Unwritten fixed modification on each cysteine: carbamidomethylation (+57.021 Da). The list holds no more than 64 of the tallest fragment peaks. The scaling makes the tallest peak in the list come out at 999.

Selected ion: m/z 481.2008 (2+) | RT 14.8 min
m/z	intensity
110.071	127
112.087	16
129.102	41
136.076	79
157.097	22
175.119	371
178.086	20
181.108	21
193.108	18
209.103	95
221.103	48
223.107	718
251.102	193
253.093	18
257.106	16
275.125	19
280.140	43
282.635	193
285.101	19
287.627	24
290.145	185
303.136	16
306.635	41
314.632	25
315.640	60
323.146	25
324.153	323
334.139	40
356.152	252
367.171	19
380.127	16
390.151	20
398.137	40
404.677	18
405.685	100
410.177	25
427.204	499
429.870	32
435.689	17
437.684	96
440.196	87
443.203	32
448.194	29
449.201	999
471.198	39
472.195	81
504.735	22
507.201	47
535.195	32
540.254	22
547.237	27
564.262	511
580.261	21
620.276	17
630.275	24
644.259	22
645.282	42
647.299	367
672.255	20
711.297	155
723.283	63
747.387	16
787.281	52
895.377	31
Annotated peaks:
| m/z | ion |
|---|---|
| 449.201 | p-64(2+) |
| 223.107 | a2 |
| 564.262 | y4 |
| 427.204 | y3 |
| 175.119 | y1 |
| 647.299 | y5-64 |
| 324.153 | y5-64(2+) |
| 356.152 | y5(2+) |
| 282.635 | y4(2+) |
| 251.102 | b2 |
| 290.145 | y2 |
| 711.297 | y5 |
| 110.071 | immonium H |
| 405.685 | y6-64(2+) |
| 437.684 | y6(2+) |
| 472.195 | p-18(2+) |
| 136.076 | immonium Y |
| 723.283 | b6-64 |
| 787.281 | b6 |
| 507.201 | a4 |
| 398.137 | b3 |
| 334.139 | b3-64 |
| 471.198 | b4-64 |
| 535.195 | b4 |
| 547.237 | y4-17 |
| 410.177 | y3-17 |
| 644.259 | a5 |
| 672.255 | b5 |
| 390.151 | internal HHD |
| 285.101 | internal M[Oxidation]H |
| 275.125 | internal HH |
| 253.093 | internal HD |
| 257.106 | internal M[Oxidation]H-28 |
| 380.127 | b3-18 |
| 112.087 | immonium R-17 |
Candidate peptides: {"SYM[Oxidation]HHDR": "99%"}
PTMs: oxidation on M3
Chemical formula: C39H56N14O13S
Calculated monoisotopic mass: 960.3872 Da
Precursor mass error: -0.2 ppm
Share of listed intensity explained: 86%
Cleavages seen: 6 of 6
Measured neutral mass: 960.387 Da
Residues the ladder does not order: none

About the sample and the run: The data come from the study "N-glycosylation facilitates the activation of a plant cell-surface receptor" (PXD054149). The sample was prepared from Arabidopsis thaliana. MIK2-HA immunopurified from 35S::MIK2-HA seedlings with anti-HA agarose, SDS-PAGE gel band in-gel trypsin digestion; nano-LC C18 60-min gradient, Orbitrap Fusion Lumos DDA with HCD-product-dependent EThcD for glycopeptides. The sample: material: seedlings, MIK2-HA gel band; genotype: 35S::MIK2-HA overexpression; time: 2 weeks; medium: 1/2 MS plates; extract: anti-HA immunoprecipitation, in-gel trypsin digest. The peptides come from proteins digested with trypsin. Fragmentation was carried out by HCD, with Orbitrap Fusion Lumos as the instrument.